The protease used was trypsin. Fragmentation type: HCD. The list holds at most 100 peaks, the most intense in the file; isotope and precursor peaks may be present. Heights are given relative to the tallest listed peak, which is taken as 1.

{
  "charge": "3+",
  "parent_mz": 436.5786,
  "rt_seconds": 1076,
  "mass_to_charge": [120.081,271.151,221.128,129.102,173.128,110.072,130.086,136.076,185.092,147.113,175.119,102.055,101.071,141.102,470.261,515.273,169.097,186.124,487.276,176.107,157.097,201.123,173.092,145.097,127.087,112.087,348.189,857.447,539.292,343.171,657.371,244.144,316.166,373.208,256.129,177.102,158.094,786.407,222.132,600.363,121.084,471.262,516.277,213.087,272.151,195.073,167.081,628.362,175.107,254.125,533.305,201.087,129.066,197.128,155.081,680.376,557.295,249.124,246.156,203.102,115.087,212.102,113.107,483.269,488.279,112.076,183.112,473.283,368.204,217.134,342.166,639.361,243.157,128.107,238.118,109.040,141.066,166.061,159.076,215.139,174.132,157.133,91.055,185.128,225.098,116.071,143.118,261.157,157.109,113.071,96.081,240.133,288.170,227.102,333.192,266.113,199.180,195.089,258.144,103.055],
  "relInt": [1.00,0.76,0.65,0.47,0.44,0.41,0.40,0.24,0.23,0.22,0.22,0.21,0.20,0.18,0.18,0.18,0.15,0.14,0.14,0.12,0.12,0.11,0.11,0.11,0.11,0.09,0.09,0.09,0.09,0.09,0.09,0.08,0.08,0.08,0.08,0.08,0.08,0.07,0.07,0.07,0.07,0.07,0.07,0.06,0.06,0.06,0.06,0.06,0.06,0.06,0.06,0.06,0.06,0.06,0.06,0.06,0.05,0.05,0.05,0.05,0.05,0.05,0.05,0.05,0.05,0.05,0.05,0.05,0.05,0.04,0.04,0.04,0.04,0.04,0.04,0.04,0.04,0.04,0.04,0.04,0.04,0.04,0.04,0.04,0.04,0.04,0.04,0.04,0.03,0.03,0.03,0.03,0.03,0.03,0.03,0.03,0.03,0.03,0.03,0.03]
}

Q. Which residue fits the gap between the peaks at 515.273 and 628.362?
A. Difference 113.089, in line with leucine or isoleucine (L/I) (residue mass 113.084).

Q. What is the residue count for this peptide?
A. A total of 10 residues.

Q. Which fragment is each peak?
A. 112.087: R-NH3 immonium, 120.081: F immonium, 121.084: F immonium+i, 129.102: y(1)-H2O, 130.086: y(1)-NH3, 147.113: y(1), 243.157: a(2), 254.125: b(2)-NH3, 258.144: b(4)²⁺, 261.157: y(2), 271.151: b(2), 348.189: y(3), 368.204: b(3), 487.276: a(4), 488.279: a(4)+i, 515.273: b(4), 516.277: b(4)+i, 533.305: y(4), 600.363: a(5), 628.362: b(5), 680.376: y(5)

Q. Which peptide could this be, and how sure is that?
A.
* RNPFLFK[Carbamidomethyl]SNK 90%

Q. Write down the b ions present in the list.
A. b2, b3, b4 and b5.